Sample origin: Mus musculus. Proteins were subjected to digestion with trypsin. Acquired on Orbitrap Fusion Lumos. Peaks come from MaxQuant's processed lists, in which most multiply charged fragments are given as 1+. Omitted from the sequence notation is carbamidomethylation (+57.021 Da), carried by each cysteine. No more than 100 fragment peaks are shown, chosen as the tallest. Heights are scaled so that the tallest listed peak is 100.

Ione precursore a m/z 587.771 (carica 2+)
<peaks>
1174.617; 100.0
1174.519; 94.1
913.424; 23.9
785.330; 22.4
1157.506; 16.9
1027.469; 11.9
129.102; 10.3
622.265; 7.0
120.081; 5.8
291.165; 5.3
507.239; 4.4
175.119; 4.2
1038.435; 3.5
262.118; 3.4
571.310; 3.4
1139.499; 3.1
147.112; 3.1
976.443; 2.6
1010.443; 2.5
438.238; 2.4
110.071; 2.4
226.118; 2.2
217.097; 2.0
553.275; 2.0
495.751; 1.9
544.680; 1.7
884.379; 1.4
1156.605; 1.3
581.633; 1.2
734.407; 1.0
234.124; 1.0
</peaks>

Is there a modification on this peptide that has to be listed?
No.

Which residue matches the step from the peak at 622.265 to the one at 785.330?
The observed gap, 163.065, agrees with the residue mass of tyrosine (Y), 163.063.

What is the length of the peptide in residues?
10 amino acid residues.

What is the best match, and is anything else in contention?
#1 FGGKYCTGER (confidence 99%)

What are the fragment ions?
120.08 is F immonium, 175.12 is y1+, 234.12 is a3+, 262.12 is b3+, 553.28 is b5+, 622.27 is y5+, 785.33 is y6+, 913.42 is y7+, 1010.44 is y9-NH3+, 1027.47 is y9+

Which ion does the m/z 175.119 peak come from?
Peak at m/z 175.119, assigned y1+: the last residue (R), charge 1+.